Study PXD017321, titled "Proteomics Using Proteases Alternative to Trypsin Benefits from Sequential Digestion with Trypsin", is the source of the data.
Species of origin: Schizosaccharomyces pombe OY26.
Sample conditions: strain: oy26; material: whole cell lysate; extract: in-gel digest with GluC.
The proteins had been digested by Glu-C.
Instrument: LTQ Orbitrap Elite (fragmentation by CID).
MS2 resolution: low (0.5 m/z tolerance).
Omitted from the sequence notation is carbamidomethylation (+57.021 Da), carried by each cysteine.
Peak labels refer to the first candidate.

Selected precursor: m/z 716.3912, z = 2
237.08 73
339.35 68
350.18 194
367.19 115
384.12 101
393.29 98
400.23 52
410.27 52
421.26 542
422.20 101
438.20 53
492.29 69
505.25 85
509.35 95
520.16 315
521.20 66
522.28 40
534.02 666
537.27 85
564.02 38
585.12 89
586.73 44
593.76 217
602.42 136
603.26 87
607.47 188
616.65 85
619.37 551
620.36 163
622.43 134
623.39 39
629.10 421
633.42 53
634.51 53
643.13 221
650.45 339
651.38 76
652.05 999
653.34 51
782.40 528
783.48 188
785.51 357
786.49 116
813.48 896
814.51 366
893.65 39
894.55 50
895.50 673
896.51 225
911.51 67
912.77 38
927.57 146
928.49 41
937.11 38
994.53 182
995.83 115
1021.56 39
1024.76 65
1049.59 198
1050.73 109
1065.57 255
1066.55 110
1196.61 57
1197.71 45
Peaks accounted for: 522.28 = y4; 619.37 = y5; 782.40 = y6; 895.50 = y7; 994.53 = y8; 1065.57 = y9; 367.19 = b3; 438.20 = b4; 537.27 = b5; 650.45 = b6; 813.48 = b7; 534.02 = b9²⁺; 607.47 = b10²⁺; 643.13 = b11²⁺; 505.25 = y4-NH3; 652.05 = y11-H2O²⁺; 350.18 = b3-NH3; 421.26 = b4-NH3; 633.42 = b6-NH3; 893.65 = b8-NH3; 1049.59 = b9-NH3; 1196.61 = b10-NH3; 339.35 = a3; 410.27 = a4; 509.35 = a5; 622.43 = a6; 602.42 = y10-H2O²⁺ or y5-NH3; 422.20 = b4-NH3+i; 620.36 = y5+i; 651.38 = b6+i; 783.48 = y6+i; 814.51 = b7+i; 896.51 = y7+i; 1050.73 = b9-NH3+i; 1197.71 = b10-NH3+i
Shortlist:
#1 (-17.03)-QVRAVLYPRFAE (prob. 99%)
Modifications: cyclisation to pyroglutamate on the N-terminus
Chemical formula: C67H102N18O17
Error: +0.6 ppm
Cleavages seen: 9 of 11
From protein: Meiotically up-regulated gene 64 protein (mug64, Q10253)
Residues: 184-195
Protein's organism: Schizosaccharomyces pombe
Precursor neutral mass: 1430.768 Da
Order taken from the database: Q1-R3